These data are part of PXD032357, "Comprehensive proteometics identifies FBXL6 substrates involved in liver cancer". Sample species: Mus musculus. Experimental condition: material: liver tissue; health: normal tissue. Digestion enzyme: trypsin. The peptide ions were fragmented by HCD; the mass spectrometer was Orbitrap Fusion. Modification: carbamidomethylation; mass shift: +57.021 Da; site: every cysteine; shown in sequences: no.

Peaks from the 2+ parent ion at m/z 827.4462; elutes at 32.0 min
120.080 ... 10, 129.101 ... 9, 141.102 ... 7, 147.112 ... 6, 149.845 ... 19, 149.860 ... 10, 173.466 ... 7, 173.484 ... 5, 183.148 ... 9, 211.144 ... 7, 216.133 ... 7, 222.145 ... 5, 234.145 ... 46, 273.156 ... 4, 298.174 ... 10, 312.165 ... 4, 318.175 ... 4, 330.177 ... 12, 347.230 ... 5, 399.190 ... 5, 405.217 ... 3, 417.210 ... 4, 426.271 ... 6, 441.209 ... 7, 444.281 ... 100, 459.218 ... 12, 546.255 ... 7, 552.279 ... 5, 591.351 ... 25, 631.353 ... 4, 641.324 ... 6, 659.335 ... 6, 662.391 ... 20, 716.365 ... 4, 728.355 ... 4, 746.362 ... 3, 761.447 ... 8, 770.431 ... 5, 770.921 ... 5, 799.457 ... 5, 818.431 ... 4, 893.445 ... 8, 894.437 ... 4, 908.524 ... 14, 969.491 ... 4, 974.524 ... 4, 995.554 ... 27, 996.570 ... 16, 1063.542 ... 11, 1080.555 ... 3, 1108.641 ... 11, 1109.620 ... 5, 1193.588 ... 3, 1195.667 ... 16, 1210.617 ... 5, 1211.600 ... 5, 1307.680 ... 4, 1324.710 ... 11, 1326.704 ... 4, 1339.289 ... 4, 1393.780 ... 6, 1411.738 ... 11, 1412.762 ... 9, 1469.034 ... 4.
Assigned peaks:
444.281 → y4
234.145 → y2
995.554 → y9
591.351 → y5
662.391 → y6
1195.667 → y11
908.524 → y8
459.218 → b3
330.177 → b2
1411.738 → y13
1063.542 → b9
1324.710 → y12
1108.641 → y10
298.174 → internal PIS
120.080 → imm. F
183.148 → internal PI-CO
129.101 → y1-H2O
893.445 → b7
761.447 → y7
211.144 → internal PI
546.255 → b4
441.209 → b3-H2O
216.133 → y2-H2O
641.324 → b5-H2O
147.112 → y1
659.335 → b5
426.271 → y4-H2O
1210.617 → b10
347.230 → y3
1307.680 → b11
728.355 → b6-H2O
312.165 → b2-H2O
818.431 → parent-H2O^2+
1193.588 → b10-NH3
746.362 → b6
Top hit: K[GG]SESLSFVAFPISK 0.99
Modifications: a diglycine remnant of ubiquitin on K1
Elemental formula: C76H120N18O23
Explained intensity: 73%
Bond coverage: 13 of 13
Measured neutral mass: 1652.878 Da
Order not fixed by the main ion series: none